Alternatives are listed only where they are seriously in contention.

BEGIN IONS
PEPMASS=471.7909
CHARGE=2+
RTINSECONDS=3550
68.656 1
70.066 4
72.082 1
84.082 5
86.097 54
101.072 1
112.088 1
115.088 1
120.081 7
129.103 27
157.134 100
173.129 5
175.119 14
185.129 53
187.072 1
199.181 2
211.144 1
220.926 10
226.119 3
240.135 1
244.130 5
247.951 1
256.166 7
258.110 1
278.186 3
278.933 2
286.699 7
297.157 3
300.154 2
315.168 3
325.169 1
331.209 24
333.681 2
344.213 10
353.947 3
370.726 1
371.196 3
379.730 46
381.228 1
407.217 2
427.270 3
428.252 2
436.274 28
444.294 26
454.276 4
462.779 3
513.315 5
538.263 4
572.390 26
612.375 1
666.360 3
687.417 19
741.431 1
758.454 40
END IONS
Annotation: 175.119 y1, 331.209 y3, 444.294 y4, 572.390 y5, 286.699 y5^2, 687.417 y6, 344.213 y6^2, 758.454 y7, 379.730 y7^2, 436.274 y8^2, 185.129 b2, 256.166 b3, 371.196 b4, 612.375 b6, 427.270 y4-NH3, 278.186 y5-NH3^2, 741.431 y7-NH3, 370.726 y7-H2O^2, 157.134 a2, 187.072 internal AD, 244.130 internal DK, 300.154 internal LAD, 315.168 internal ADK, 428.252 internal LADK, 72.082 Imm-V, 84.082 Imm-K-NH3, 86.097 Imm-L/I, 112.088 Imm-R-NH3
Possible identities: {"ALADKLGVR": 0.99}
Formula: C41H75N13O12 | Precursor mass error: +1.5 ppm | Share of listed intensity explained: 83% | Taxon: Pseudomonas aeruginosa | Neutral mass: 941.567 Da

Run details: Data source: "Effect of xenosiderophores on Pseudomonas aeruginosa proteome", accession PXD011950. The sample was sourced from Pseudomonas aeruginosa PAO1. The study asks how Pseudomonas aeruginosa changes its proteome when it senses siderophores made by other microbes (xenosiderophores). PAO1 was grown under iron starvation with or without different xenosiderophores, and cell lysates were analysed by shotgun proteomics in biological triplicates. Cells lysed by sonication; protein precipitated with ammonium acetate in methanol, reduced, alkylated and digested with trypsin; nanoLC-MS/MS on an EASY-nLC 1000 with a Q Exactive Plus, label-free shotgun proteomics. Conditions of this sample: strain: PAO1; material: cell lysate; medium: iron-starvation medium. The sample was digested using trypsin.